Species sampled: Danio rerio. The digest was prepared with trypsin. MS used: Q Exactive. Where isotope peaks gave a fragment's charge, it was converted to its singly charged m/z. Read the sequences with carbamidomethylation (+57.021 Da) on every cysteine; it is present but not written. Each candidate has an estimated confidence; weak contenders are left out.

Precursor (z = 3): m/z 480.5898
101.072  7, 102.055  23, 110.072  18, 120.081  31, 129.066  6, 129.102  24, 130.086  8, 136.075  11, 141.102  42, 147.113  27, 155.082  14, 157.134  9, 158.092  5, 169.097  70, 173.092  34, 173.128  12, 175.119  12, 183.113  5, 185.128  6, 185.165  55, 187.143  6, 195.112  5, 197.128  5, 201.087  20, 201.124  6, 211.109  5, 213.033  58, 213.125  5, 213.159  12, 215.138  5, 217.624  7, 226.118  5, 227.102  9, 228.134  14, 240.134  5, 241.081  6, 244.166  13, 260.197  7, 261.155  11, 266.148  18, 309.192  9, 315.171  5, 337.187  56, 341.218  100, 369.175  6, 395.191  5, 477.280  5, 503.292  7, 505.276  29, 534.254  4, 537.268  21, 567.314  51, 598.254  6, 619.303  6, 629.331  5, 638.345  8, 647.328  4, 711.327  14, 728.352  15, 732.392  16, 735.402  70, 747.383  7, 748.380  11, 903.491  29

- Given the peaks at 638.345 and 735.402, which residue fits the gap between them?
  The match is proline (P): gap 97.057, residue mass 97.053.

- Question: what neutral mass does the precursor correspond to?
  (m/z − 1.00728) × 3 = 1438.748 Da.

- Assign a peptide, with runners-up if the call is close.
  AEPAPAPAPAPEPPK
Match probability: 99%

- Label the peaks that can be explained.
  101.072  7 unknown, 102.055  23 imm E, 110.072  18 unknown, 120.081  31 unknown, 129.066  6 unknown, 129.102  24 y1-H2O, 130.086  8 y1-NH3, 136.075  11 unknown, 141.102  42 unknown, 147.113  27 y1, 155.082  14 unknown, 157.134  9 unknown, 158.092  5 unknown, 169.097  70 unknown, 173.092  34 a2, 173.128  12 unknown, 175.119  12 unknown, 183.113  5 unknown, 185.128  6 unknown, 185.165  55 unknown, 187.143  6 unknown, 195.112  5 unknown, 197.128  5 unknown, 201.087  20 b2, 201.124  6 unknown, 211.109  5 unknown, 213.033  58 unknown, 213.125  5 unknown, 213.159  12 unknown, 215.138  5 unknown, 217.624  7 unknown, 226.118  5 unknown, 227.102  9 unknown, 228.134  14 unknown, 240.134  5 internal APA, 241.081  6 unknown, 244.166  13 y2, 260.197  7 unknown, 261.155  11 unknown, 266.148  18 internal PAP, 309.192  9 unknown, 315.171  5 unknown, 337.187  56 internal PAPA, 341.218  100 y3, 369.175  6 b4, 395.191  5 internal EPAP, 477.280  5 unknown, 503.292  7 unknown, 505.276  29 internal PAPAPA, 534.254  4 unknown, 537.268  21 b6, 567.314  51 y5, 598.254  6 unknown, 619.303  6 unknown, 629.331  5 unknown, 638.345  8 y6, 647.328  4 unknown, 711.327  14 unknown, 728.352  15 unknown, 732.392  16 unknown, 735.402  70 y7, 747.383  7 unknown, 748.380  11 unknown, 903.491  29 y9

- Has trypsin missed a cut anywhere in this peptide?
  None.

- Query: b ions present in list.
  b2, b4 and b6.

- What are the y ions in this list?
  y1, y2, y3, y5, y6, y7 and y9.